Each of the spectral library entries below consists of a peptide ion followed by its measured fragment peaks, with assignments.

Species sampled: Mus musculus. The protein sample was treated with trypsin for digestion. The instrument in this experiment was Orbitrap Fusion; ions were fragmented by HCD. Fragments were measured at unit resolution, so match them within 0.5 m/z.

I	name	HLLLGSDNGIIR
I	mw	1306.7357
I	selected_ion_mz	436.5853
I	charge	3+
mz	Int.	label
157.00	10	y1-H2O
158.12	8
175.16	69	y1
178.21	8
184.96	8
199.22	11
223.15	47	a2
251.15	85	b2
252.12	14
271.12	20	y2-NH3
288.16	100	y2
289.26	19
322.23	8
346.24	55	b3-H2O
347.27	16
355.10	11
364.16	71	b3
365.26	15	b3 isotope
401.26	15	y3
421.41	10
458.25	52	y4
459.21	20	y4 isotope
469.43	17
477.30	16	b4
534.41	13	b5
535.36	7
555.24	24	y5-NH3
572.29	33	y5
573.30	9	y5 isotope
597.47	10
603.29	4	b6-H2O
621.39	7	b6
652.38	4
670.38	16	y6-NH3
671.51	8	y6-NH3 isotope
687.44	14	y6
718.39	5	b7-H2O
736.47	8	b7
739.37	5
757.33	6	y7-NH3
796.39	8
797.45	6
807.15	2
813.40	5	y8-H2O
814.45	11
815.46	7
816.45	6
831.40	2	y8
907.54	3	b9
908.58	2	b9 isotope
909.61	2
910.48	1
926.59	2
937.46	3
How sure: almost certain, 99%

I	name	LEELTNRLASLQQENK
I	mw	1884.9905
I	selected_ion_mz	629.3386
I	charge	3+
mz	Int.	label
129.13	23	y1-H2O
130.04	10
136.14	13
147.10	13	y1
187.22	17
199.21	12
215.17	47	a2
216.24	9
234.17	14
242.15	9
243.17	41	b2 or y2-H2O
245.19	8
330.36	6
344.25	9	a3
345.21	10
362.27	10
372.19	12	b3
373.27	9
475.29	24
482.32	8
483.46	9
484.16	8
484.96	11
492.32	15
509.45	13
539.41	11
546.38	52
547.57	33
548.39	21
582.61	12
613.51	16
623.30	27	prec-H2O+++
659.39	44
660.38	24
701.53	38	y12++
727.55	16
758.02	36	y13++
759.04	10
790.45	29
791.49	15
801.18	11
813.61	15	b14++ or y14-H2O++
822.64	100	y14++
823.37	24
878.07	18	y15-H2O++
887.11	47	y15++
904.45	6
917.46	6	y8
966.42	8
967.37	7
981.44	12
996.59	6
1015.51	5
1030.52	5	y9
1033.41	13
1094.38	9
1095.41	8
1096.42	5
1126.54	3
1127.46	4	b10
1146.63	2
1225.50	4
1226.48	3
1227.50	2
How sure: almost certain, 99%

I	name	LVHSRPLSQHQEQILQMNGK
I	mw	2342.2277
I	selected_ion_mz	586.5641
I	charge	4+
mz	Int.	label
129.02	14	y1-H2O
130.11	6
136.10	15
147.07	10	y1
185.19	25	a2
187.07	12	y2-NH3
200.25	13
204.20	10	y2
237.08	20
242.17	9
284.07	10
286.40	10
301.10	11	y3-NH3
318.09	9	y3
320.92	8
345.99	6
350.16	9	b3
389.98	6
449.15	12	y4
471.61	14	b12+++
472.39	16
476.70	10
488.95	100
498.24	12
514.36	14	y13+++ or b13+++
560.25	21	y5-NH3
572.41	15
577.28	19	y5
600.90	9
643.34	19
665.02	24
684.49	22
690.42	21	y6 or b6
699.70	11
705.41	25
711.13	29	y18+++
712.02	16
732.56	37
757.04	13
770.97	17	y13++ or b13++
803.50	6
827.69	8	b14++ or y14++
871.41	6
884.08	7	b15++
893.57	6
894.42	8
906.43	4
907.44	15
908.50	3
914.44	8	y8-NH3
948.64	4
976.20	3
1013.64	3	b17++
1015.08	3
1018.55	8	b9
1043.52	3	y9-NH3
1060.43	5	y9
1080.66	4
1142.58	2
1155.77	3	b10
1168.42	2
1179.00	2
1237.93	3
1443.77	2
How sure: almost certain, 99%

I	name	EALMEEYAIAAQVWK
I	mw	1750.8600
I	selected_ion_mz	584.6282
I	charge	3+
mz	Int.	label
136.15	46	Imm-Y
147.12	12	y1
157.17	13
159.12	7	Imm-W
173.11	7	a2
185.12	12
200.19	8
201.14	11	b2
259.06	7
261.12	9
271.13	10
296.15	9	b3-H2O
314.19	5	b3
316.26	5
333.21	26	y2
351.33	14
370.25	8
390.18	10
408.35	10	y7++
427.15	9	b4-H2O
432.25	12	y3
433.36	5
475.21	5
493.21	5
543.38	7	y4-NH3
556.30	10	b5-H2O
560.30	14	y4
561.28	8
574.29	6	b5
606.38	5
631.37	48	y5
632.38	19	y5 isotope
677.37	5
681.02	5
685.27	10	b6-H2O
702.37	100	y6
703.36	53
704.34	15
735.28	4
737.35	6
738.41	5
815.48	37	y7
816.48	21	y7 isotope
848.33	7	b7-H2O
866.30	14	b7
886.44	16	y8
887.47	8	y8 isotope
919.36	7	b8-H2O
920.46	3	b8-H2O isotope
921.45	3
937.39	22	b8
938.35	11	b8 isotope
939.35	4
1032.40	1
1033.68	1
1049.56	6	y9
1050.50	5	b9
1051.54	3	b9 isotope
1052.48	1
1121.54	1	b10
1122.52	1
1178.67	2	y10
1179.62	2
1307.70	2	y11
How sure: almost certain, 99%

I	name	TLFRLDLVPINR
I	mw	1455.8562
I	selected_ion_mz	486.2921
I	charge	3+
mz	Int.	label
129.08	2
156.90	100
157.85	3
175.12	5	y1
183.14	3
187.09	12	a2
211.23	2
215.13	3	b2
229.11	2
250.17	17	y4++
272.05	4	y2-NH3
289.14	4	y2
303.05	1
323.28	1
325.23	1
373.70	2
385.31	1
402.25	5	y3
403.31	2
416.24	2
482.35	4	y4-NH3
499.26	40	y4
500.29	13
501.38	2
530.79	1
532.35	3
533.22	2
559.29	1
621.95	16	y10++
623.01	4
645.29	3
654.76	2
677.32	2
678.38	2
744.63	2
746.42	22	b6
747.37	7	b6 isotope
748.46	3
758.38	2
787.46	2
811.52	1
824.51	1
831.56	2
859.49	14	b7
860.44	10	b7 isotope
861.52	2
930.49	1
931.58	1
958.71	2
How sure: almost certain, 99%